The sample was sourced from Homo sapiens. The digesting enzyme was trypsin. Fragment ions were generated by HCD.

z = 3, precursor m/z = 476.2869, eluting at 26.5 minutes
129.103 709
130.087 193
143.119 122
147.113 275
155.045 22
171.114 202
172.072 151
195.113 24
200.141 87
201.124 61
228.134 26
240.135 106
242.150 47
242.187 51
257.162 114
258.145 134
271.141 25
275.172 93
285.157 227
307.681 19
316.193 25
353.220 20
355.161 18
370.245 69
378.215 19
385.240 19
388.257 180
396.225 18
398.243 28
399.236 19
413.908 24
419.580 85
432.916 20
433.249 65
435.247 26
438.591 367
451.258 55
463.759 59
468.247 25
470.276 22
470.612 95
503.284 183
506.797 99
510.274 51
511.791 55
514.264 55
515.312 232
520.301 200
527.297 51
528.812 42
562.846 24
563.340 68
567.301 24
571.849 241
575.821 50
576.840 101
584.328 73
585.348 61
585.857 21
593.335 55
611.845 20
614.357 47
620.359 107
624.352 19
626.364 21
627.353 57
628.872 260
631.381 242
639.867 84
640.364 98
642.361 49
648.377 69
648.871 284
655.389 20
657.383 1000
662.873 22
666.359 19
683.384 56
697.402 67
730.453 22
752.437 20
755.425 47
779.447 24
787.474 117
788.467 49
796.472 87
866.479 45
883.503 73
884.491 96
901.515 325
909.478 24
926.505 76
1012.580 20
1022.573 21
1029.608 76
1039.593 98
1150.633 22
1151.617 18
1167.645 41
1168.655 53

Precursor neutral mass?
1425.839 Da. Working: subtract the proton mass 1.00728 from the m/z, then multiply by 3.

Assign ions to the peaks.
147.113: y1+ +K
275.172: y2+ +Q
388.257: y3+ +I
503.284: y4+ +D
631.381: y5+ +K
316.193: y5++
730.453: y6+ +V
787.474: y7+ +G
901.515: y8+ +N
451.258: y8++
1029.608: y9+ +K
515.312: y9++
571.849: y10++ +L
628.872: y11++ +N
657.383: y12++ +G
438.591: y12+++
171.114: b2+ +LG
285.157: b3+ +N
398.243: b4+ +L
697.402: b7+ +KNG
796.472: b8+ +V
1039.593: b10+ +KD
520.301: b10++
576.840: b11++ +I
129.103: y1-H2O+
130.087: y1-NH3+
258.145: y2-NH3+
370.245: y3-H2O+
614.357: y5-NH3+
307.681: y5-NH3++
883.503: y8-H2O+
884.491: y8-NH3+
1012.580: y9-NH3+
506.797: y9-NH3++
562.846: y10-H2O++
563.340: y10-NH3++
620.359: y11-NH3++
648.377: y12-H2O++
648.871: y12-NH3++
779.447: b8-NH3+
1022.573: b10-NH3+
511.791: b10-NH3++
143.119: a2+
257.162: a3+
470.612: precursor-NH3+++
172.072: internal-GN
200.141: internal-NL-CO
228.134: internal-NL
242.150: internal-IQ
242.187: internal-LK
271.141: internal-NGV
399.236: internal-KNGV
470.276: internal-NLKN

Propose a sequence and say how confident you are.
LGNLKNGVKDIQK
How sure: near certain